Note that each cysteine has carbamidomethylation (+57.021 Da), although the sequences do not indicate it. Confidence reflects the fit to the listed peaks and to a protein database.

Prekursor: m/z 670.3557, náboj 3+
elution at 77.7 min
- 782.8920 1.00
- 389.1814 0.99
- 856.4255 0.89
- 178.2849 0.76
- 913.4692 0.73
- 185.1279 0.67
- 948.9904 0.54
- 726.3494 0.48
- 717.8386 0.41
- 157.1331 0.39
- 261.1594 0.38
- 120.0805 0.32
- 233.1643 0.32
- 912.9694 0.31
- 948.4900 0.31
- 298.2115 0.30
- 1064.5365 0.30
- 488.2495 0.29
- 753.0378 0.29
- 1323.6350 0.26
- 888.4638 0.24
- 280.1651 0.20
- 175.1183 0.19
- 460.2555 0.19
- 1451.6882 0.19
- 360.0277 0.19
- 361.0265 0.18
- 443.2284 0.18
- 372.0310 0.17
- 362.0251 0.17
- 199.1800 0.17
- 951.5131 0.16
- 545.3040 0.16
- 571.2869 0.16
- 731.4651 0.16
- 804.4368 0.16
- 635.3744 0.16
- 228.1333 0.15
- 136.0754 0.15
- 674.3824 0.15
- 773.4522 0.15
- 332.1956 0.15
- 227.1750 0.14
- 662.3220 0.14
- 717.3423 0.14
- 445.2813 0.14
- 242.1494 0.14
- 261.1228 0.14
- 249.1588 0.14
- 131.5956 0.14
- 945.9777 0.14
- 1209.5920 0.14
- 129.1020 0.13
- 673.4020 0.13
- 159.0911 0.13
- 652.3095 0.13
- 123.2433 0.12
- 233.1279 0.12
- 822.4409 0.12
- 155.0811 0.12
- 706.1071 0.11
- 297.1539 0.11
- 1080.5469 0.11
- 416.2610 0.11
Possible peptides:
#1 IALFLQNEEFMKELQR: 0.99
Modifications: none
Theoretical neutral mass: 2008.0452 Da
Error: +0.0 ppm
Explained intensity: 53%
Bond coverage: 14 of 15
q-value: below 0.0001
Protein: CUE domain-containing protein 1 (CUEDC1, Q9NWM3)
Position in protein: 236-251
Protein's organism: Homo sapiens
Neutral mass: 2008.045 Da
Order not shown by the fragments: L14-Q15
Ion assignments: 120.0805 is immonium F | 157.1331 is a2 | 175.1183 is y1 | 185.1279 is b2 | 233.1643 is int(LF-CO) | 242.1494 is int(LQ) | 261.1594 is int(LF) | 298.2115 is b3 | 332.1956 is int(ALF) | 416.2610 is y3 | 445.2813 is b4 | 545.3040 is y4 | 571.2869 is y13(3+) | 662.3220 is y10(2+) | 673.4020 is y5 | 717.3423 is y11-H2O(2+) | 717.8386 is y11-NH3(2+) | 726.3494 is y11(2+) | 782.8920 is y12(2+) | 804.4368 is y6 | 856.4255 is y13(2+) | 912.9694 is y14(2+) | 948.4900 is y15(2+) | 948.9904 is y15(2+) 13C | 951.5131 is y7 | 1080.5469 is y8 | 1209.5920 is y9 | 1323.6350 is y10 | 1451.6882 is y11

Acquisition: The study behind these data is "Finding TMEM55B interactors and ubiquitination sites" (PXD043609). The origin of the sample is Homo sapiens. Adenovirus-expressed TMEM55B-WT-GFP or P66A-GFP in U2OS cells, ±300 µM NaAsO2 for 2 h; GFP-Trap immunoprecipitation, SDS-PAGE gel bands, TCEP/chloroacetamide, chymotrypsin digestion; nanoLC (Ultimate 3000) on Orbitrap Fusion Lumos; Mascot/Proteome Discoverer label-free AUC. Recorded for this sample: strain: U2OS; material: cells; genotype: overexpression of TMEM55B-GFP; extract: GFP immunoprecipitation, gel bands. The instrument in this experiment was Orbitrap Fusion Lumos; ions were fragmented by HCD.